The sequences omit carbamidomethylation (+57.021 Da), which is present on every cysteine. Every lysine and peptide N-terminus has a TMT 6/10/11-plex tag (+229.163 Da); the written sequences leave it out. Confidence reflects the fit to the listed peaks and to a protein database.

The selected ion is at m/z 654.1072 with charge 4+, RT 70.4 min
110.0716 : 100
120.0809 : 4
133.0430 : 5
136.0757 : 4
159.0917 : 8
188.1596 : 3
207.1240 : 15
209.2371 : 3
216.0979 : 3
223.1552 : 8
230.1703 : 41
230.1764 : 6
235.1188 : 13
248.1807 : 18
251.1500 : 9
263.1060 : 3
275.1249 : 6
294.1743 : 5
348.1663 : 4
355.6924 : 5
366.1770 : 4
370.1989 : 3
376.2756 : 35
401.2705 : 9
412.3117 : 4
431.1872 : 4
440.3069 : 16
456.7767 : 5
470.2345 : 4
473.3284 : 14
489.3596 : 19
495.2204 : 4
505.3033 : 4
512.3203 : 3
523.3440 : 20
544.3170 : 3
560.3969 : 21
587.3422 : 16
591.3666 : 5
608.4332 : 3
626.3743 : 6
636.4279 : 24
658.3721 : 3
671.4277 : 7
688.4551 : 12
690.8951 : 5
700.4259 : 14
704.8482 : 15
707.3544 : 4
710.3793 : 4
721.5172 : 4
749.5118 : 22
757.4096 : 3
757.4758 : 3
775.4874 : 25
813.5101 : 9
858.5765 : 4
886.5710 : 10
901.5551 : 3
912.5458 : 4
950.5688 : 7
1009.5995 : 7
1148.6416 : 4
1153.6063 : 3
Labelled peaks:
imm. H	110.0716
whole tag	230.1703
y(1)+	376.2756
y(5)+	775.4874
b(4)-CH4SO+	636.4279
b(5)-CH4SO+	749.5118
y(3)+	560.3969
b(3)-CH4SO+	523.3440
y(2)+	489.3596
b(2)+	440.3069
b(3)+	587.3422
PH-CO internal	207.1240
b(4)+	700.4259
PH internal	235.1188
y(4)+	688.4551
b(6)-CH4SO+	886.5710
IH internal	251.1500
b(5)+	813.5101
IH-CO internal	223.1552
y(4)-NH3+	671.4277
y(7)+	1009.5995
b(6)+	950.5688
HH internal	275.1249
imm. C(cam)	133.0430
y(6)++	456.7767
HLD internal	366.1770
y(6)+	912.5458
y(7)++	505.3033
a(2)+	412.3117
y(10)++	707.3544
HLDE internal	495.2204
SQ internal	216.0979
y(5)-H2O+	757.4758
b(9)++	658.3721
b(7)++	544.3170
First choice: PLM[Oxidation]IIHHLDECPHSQALK
Probability correct: 99%
Share of listed intensity explained: 76%
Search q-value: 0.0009
Protein match: Anterior gradient protein 2 homolog (AGR2, O95994)
Position in protein: 71-88
Species: Homo sapiens
Order not fixed by the main ion series: P1-L2, E10-C11

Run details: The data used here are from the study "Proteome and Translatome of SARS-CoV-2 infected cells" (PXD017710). The sample analysed here came from Homo sapiens. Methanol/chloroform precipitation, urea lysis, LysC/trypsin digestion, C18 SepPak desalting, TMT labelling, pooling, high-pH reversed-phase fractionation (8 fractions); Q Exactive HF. Recorded for this sample: run type: fraction series; material: cells; fraction: 6. The peptides come from proteins digested with trypsin. These are HCD spectra acquired on Q Exactive HF.